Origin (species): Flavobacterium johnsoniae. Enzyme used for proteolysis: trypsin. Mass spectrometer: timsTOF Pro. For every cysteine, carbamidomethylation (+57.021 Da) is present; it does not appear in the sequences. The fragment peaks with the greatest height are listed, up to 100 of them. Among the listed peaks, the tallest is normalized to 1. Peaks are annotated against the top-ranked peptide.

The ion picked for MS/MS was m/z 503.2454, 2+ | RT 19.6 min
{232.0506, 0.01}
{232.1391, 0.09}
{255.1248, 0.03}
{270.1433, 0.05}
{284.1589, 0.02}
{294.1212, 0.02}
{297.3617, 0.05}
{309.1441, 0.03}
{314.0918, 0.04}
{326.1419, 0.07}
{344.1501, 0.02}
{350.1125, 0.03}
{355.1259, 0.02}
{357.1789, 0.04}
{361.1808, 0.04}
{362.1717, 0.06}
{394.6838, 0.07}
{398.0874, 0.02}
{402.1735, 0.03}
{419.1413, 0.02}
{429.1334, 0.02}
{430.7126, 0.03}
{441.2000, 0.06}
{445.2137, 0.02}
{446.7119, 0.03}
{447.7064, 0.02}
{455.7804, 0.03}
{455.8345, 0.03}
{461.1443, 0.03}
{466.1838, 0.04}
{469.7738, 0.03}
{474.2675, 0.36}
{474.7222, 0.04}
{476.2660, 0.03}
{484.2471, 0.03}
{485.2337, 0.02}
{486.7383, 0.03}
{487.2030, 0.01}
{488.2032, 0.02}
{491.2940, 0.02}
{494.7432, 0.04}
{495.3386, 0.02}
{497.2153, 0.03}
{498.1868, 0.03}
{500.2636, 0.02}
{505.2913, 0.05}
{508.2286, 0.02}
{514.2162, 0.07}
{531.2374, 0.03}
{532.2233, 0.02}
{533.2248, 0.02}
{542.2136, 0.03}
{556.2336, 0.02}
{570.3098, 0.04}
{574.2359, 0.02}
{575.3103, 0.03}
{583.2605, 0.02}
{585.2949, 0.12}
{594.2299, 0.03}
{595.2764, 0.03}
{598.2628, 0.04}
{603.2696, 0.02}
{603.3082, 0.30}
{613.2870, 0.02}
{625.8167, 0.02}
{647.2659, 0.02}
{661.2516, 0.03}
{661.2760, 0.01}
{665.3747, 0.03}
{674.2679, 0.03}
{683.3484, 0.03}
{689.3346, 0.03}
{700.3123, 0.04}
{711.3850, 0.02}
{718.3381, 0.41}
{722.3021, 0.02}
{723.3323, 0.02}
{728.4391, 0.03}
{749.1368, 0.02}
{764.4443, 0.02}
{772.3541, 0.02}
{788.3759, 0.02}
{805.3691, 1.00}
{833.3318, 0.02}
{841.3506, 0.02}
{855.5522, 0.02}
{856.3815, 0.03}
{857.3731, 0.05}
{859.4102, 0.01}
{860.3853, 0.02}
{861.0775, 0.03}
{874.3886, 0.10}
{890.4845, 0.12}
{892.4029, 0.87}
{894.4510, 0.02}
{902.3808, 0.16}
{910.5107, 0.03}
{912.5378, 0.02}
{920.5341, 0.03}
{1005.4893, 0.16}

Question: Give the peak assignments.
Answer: 232.1391 -> y2; 270.1433 -> b3-18; 344.1501 -> y3-17; 361.1808 -> y3; 419.1413 -> int SSDE; 446.7119 -> y8(2+); 474.2675 -> y4; 487.2030 -> int DELE; 514.2162 -> b5-18; 532.2233 -> b5; 585.2949 -> y5-18; 603.3082 -> y5; 718.3381 -> y6; 805.3691 -> y7; 874.3886 -> y8-18; 892.4029 -> y8; 1005.4893 -> parent

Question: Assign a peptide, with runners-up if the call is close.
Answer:
1) LSSDELEGR, 99%

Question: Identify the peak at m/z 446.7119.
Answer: The signal at m/z 446.7119 corresponds to y8(2+), namely the last 8 residues (SSDELEGR), charge 2+.

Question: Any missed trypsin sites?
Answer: Missed cleavages: none.

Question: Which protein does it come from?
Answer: Peptidase family M28 (SAMN05444388_103440, A0A1M5LFZ9), residues 52 to 60; the same sequence is also encoded elsewhere (other genes: 1).